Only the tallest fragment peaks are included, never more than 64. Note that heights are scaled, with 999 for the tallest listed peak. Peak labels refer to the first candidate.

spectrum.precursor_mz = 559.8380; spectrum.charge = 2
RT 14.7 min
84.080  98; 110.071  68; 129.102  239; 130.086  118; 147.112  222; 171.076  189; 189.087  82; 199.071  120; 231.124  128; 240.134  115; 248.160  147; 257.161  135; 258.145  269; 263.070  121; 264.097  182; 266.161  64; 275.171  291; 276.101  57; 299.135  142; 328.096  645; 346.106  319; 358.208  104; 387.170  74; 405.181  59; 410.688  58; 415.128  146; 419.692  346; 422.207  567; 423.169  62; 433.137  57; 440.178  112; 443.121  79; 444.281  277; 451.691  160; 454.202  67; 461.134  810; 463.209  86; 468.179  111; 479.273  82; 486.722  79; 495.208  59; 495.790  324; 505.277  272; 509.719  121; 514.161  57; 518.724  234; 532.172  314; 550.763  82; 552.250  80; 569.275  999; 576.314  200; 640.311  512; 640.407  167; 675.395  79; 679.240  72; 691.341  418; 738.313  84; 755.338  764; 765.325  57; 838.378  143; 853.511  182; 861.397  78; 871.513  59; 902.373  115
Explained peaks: 147.112 y1 +K, 248.160 y2 +T, 444.281 y4 +PV, 640.407 y6 +PV, 853.511 y8 +NV, 495.790 y9++ +H, 266.161 b2 +KH, 479.273 b4 +NV, 675.395 b6 +PV, 871.513 b8 +PV, 129.102 y1-H2O, 130.086 y1-NH3, 84.080 imm K-NH3, 110.071 imm H
Possible peptides:
1. KHNVPVPVTK (almost certain)
Molecular formula: C51H87N15O13; Calculated monoisotopic mass: 1117.6608 Da; Intensity explained: 17%; Bonds covered: 6 of 9; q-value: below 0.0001; Stretches of unproven order: N3-V4, P5-V6, P7-V8

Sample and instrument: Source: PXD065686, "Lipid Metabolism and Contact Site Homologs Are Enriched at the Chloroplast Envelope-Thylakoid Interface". Sampled organism(s): Lathyrus oleraceus. The sample: material: chloroplast membrane fraction; extract: sucrose gradient membrane fraction, in-gel tryptic digest. For digestion, trypsin was used. The measurements were made on Orbitrap Eclipse.